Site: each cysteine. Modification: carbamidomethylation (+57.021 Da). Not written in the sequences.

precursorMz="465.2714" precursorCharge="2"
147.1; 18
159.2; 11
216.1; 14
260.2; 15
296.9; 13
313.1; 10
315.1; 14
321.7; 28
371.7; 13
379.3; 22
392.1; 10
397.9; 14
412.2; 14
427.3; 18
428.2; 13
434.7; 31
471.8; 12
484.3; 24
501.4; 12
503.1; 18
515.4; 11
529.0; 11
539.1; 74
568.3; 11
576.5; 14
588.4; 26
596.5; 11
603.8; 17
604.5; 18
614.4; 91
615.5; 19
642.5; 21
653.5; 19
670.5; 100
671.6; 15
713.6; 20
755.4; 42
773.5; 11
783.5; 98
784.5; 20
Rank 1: RAAQGWLK
P(correct): 0.99
Molecular formula: C42H68N14O10
Precursor error: +4.3 ppm
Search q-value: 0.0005
Protein's organism: Bos taurus
Order not shown by the fragments: A2-Q4
Assigned peaks:
147.1; 18 y1
159.2; 11 W immonium
216.1; 14 n/a
260.2; 15 y2
296.9; 13 n/a
313.1; 10 n/a
315.1; 14 n/a
321.7; 28 n/a
371.7; 13 n/a
379.3; 22 n/a
392.1; 10 n/a
397.9; 14 n/a
412.2; 14 n/a
427.3; 18 b4
428.2; 13 n/a
434.7; 31 n/a
471.8; 12 n/a
484.3; 24 b5
501.4; 12 n/a
503.1; 18 n/a
515.4; 11 n/a
529.0; 11 n/a
539.1; 74 n/a
568.3; 11 n/a
576.5; 14 n/a
588.4; 26 n/a
596.5; 11 n/a
603.8; 17 n/a
604.5; 18 n/a
614.4; 91 y5-NH3
615.5; 19 y5-NH3 iso1
642.5; 21 a6
653.5; 19 b6-NH3
670.5; 100 b6
671.6; 15 b6 iso1
713.6; 20 n/a
755.4; 42 n/a
773.5; 11 y7
783.5; 98 b7
784.5; 20 b7 iso1

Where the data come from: The sample derives from Bos taurus. Recorded for this sample: material: brain cortex; health: healthy; treatment: adult (7-12 years). Enzyme used for proteolysis: trypsin. Acquired on LTQ Orbitrap with CID. MS2 resolution: low (0.5 m/z tolerance).